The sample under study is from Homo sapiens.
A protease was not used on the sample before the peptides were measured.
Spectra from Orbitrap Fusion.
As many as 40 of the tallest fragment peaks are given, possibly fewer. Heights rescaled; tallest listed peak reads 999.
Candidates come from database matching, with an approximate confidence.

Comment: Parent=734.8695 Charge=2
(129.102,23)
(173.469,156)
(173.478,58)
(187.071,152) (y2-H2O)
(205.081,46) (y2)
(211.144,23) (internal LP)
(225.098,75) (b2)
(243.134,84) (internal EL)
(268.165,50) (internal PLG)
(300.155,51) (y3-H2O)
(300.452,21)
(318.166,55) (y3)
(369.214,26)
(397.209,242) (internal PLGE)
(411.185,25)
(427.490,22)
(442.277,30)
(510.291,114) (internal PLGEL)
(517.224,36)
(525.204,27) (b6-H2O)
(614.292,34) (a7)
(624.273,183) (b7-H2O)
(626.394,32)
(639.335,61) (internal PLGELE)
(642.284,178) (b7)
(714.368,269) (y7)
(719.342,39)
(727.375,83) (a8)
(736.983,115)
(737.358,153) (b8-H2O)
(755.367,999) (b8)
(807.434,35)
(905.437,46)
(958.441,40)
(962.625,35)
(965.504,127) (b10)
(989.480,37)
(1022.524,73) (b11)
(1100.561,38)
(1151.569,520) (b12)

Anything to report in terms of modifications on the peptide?
No, there is none to report.

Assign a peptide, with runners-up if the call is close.
SHSSGSVLPLGELEG
Est. probability: 99%

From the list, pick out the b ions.
b2, b7, b8, b10, b11 and b12.

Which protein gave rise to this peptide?
Macrophage colony-stimulating factor 1 (CSF1, P09603), residues 428 to 442.